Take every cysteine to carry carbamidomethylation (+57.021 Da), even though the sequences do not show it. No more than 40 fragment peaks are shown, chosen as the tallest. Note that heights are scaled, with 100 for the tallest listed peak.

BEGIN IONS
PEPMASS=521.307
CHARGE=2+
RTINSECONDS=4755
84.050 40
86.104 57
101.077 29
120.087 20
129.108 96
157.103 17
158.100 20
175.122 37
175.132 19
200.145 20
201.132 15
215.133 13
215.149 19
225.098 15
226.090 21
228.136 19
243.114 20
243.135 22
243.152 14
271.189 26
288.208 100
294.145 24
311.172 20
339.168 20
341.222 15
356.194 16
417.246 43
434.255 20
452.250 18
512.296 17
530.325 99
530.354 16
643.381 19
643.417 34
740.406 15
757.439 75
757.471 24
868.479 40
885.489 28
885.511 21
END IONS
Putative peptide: GVQNILELR - 75% or GVQNLLELR - 20%
I/L variants: identical fragment masses.
Observed mass: 1040.599 Da
Ions assigned for the leading candidate: 175.122 [y1], 288.208 [y2], 417.246 [y3], 530.325 [y4], 643.417 [y5], 757.471 [y6], 885.511 [y7], 157.103 [b2], 512.296 [b5], 158.100 [y1-NH3], 271.189 [y2-NH3], 740.406 [y6-NH3], 868.479 [y7-NH3], 434.255 [y7-H2O++], 129.108 [a2], 341.222 [int NIL], 356.194 [int QNI]

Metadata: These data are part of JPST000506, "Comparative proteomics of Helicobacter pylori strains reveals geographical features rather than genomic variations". Sample conditions: organism: Helicobacter pylori. Peptides were generated by digestion with trypsin.